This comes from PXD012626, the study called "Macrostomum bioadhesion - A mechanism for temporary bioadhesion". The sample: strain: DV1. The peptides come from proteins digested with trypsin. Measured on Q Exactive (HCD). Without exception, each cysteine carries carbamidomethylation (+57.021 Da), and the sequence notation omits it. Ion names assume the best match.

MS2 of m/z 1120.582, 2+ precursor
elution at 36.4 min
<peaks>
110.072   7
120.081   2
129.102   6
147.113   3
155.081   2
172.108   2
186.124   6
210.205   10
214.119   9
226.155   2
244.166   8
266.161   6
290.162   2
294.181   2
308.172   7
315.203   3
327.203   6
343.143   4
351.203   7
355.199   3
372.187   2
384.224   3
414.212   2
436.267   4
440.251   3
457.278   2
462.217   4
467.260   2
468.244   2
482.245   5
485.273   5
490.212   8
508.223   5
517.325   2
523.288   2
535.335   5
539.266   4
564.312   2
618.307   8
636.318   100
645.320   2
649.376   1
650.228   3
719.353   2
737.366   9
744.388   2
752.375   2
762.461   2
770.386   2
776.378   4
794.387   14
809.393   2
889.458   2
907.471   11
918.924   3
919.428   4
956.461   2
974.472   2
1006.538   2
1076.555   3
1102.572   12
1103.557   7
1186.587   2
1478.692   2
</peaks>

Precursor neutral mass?
Using (m/z − 1.00728) × 2, the mass is 2239.149 Da.

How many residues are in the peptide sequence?
Peptide length = 20 residues.

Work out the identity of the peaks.
147.113 → y1
244.166 → y2
645.320 → y6
744.388 → y7
1186.587 → y11
1478.692 → y13
308.172 → b3
436.267 → b4
535.335 → b5
649.376 → b6
762.461 → b7
129.102 → y1-H2O
226.155 → y2-H2O
355.199 → y3-H2O
1076.555 → y19-NH3^2
290.162 → b3-H2O
517.325 → b5-H2O
110.072 → H immonium

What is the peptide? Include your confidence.
1) AVHKVNLYEVEVDVSGQEPK | almost certain